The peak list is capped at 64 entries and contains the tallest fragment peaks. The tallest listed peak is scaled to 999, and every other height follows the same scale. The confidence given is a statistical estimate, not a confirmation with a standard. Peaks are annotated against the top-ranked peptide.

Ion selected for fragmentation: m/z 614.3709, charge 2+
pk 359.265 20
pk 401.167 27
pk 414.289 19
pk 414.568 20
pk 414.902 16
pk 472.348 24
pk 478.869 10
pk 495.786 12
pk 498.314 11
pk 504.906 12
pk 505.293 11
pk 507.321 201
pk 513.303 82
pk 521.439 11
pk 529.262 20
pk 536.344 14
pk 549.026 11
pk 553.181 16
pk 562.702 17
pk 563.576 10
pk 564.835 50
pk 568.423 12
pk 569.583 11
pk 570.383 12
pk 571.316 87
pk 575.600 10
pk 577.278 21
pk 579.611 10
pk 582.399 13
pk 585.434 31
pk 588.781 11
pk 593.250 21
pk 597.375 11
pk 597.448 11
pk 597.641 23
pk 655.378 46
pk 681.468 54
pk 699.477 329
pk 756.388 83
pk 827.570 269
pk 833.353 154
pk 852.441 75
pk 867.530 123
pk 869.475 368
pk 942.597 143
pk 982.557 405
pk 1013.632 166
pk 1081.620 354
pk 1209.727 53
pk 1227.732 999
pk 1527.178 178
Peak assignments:
  359.265 y3
  472.348 y4
  585.434 y5
  699.477 y6
  827.570 y7
  414.289 y7++
  942.597 y8
  1013.632 y9
  507.321 y9++
  564.835 y10++
  401.167 b4
  529.262 b5
  756.388 b7
  869.475 b8
  982.557 b9
  1081.620 b10
  498.314 y9-H2O++
  852.441 b8-NH3
  1227.732 prec
Likeliest peptide: VDADKNLILVK
Match confidence: secure
Alternatives: n/a
Chemical formula: C55H98N14O17; Theoretical neutral mass: 1226.7234 Da; Explained intensity: 76%; Cleavages seen: 10 of 10; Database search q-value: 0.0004; Taxon: Clostridioides difficile; Neutral mass: 1226.727 Da

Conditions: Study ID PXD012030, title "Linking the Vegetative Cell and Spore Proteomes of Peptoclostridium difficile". Derived from Clostridioides difficile 630. Experimental condition: strain: 630; method: 15N metabolic labelling; ZIC-HILIC fractionation; nanoLC FT-ICR MS/MS. Protease for the digest: trypsin.